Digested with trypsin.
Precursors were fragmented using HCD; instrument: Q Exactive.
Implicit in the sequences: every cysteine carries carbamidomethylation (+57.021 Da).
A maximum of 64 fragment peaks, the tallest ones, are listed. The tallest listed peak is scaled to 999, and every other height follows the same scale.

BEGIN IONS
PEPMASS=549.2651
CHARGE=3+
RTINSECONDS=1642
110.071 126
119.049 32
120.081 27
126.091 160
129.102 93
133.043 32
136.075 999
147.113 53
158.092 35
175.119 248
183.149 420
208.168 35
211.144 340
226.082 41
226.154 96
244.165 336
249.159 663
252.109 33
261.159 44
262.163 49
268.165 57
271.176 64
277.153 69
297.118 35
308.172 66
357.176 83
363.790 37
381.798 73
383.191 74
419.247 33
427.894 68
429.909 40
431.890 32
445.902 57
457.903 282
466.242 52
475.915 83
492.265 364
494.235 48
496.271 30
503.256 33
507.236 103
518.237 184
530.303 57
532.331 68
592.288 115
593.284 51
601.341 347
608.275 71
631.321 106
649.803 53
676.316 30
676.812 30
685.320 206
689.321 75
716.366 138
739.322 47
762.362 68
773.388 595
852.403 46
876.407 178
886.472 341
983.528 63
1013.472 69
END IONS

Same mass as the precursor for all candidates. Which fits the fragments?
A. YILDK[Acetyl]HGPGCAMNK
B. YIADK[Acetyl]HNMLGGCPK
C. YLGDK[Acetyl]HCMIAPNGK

Final answer: B, YIADK[Acetyl]HNMLGGCPK.

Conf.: strong
Fragment assignments: 110.07: Imm-H | 126.09: Imm-K(ac)-NH3 | 129.10: y1-H2O | 133.04: Imm-C(cam) | 136.08: Imm-Y | 147.11: y1 | 226.15: y2-H2O | 244.17: y2 | 249.16: a2 | 252.11: int HN | 277.15: b2 | 308.17: int K[Acetyl]H | 357.18: int ADK[Acetyl] | 494.24: int ADK[Acetyl]H | 507.24: y9 2+ | 518.24: y5 | 592.29: y10 2+ | 593.28: b10 2+ | 631.32: y6 | 649.80: y11 2+ | 676.32: y12-H2O 2+ | 676.81: y12-NH3 2+ | 685.32: y12 2+ | 762.36: y7 | 876.41: y8 | 1013.47: y9